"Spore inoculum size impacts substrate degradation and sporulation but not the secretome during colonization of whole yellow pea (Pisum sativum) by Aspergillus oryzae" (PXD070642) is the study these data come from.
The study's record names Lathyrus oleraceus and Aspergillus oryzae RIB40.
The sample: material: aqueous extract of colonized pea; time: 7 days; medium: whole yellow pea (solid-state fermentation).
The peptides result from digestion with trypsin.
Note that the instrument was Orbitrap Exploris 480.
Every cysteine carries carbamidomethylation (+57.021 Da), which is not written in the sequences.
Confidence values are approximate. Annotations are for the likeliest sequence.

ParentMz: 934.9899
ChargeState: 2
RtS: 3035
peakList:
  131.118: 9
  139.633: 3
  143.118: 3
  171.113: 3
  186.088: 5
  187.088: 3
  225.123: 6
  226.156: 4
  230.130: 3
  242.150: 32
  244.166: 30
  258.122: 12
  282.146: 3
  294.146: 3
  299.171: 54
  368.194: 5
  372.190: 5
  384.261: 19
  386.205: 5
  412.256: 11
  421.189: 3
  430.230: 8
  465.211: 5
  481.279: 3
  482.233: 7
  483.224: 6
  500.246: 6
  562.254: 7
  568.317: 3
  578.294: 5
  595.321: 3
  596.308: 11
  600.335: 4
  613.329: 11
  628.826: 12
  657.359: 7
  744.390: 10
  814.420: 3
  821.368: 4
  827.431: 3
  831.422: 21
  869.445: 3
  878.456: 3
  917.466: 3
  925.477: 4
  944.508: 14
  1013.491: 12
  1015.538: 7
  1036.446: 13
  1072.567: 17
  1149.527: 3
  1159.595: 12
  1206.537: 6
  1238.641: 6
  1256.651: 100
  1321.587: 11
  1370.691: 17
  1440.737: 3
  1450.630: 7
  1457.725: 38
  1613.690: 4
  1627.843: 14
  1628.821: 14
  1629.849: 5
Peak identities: {"244.166": "y2", "430.230": "y4", "600.335": "y6", "657.359": "y7", "744.390": "y8", "831.422": "y9", "944.508": "y10", "1015.538": "y11", "1072.567": "y12", "1159.595": "y13", "1256.651": "y14", "628.826": "y14²⁺", "1370.691": "y15", "1457.725": "y16", "1627.843": "y18", "814.420": "y18²⁺", "878.456": "y19²⁺", "242.150": "b2", "299.171": "b3", "412.256": "b4", "613.329": "b6", "925.477": "b10", "226.156": "y2-H2O", "1238.641": "y14-H2O", "869.445": "y19-H2O²⁺", "225.123": "b2-NH3", "282.146": "b3-NH3", "481.279": "b5-H2O", "595.321": "b6-H2O", "596.308": "b6-NH3", "384.261": "a4", "143.118": "int. GI-CO", "171.113": "int. GI", "186.088": "int. QG", "372.190": "int. GISN", "386.205": "int. QGIS"}
Candidate: IQGISNPSGALSSGGLGEPK
Posterior probability: 99%
Theoretical neutral mass: 1867.9640 Da | Error: +0.7 ppm | Backbone bonds with an ion: 16 of 19 | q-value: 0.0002 | Protein: Glucoamylase (glaA, P36914) | Taxon: Aspergillus oryzae | Precursor neutral mass: 1867.965 Da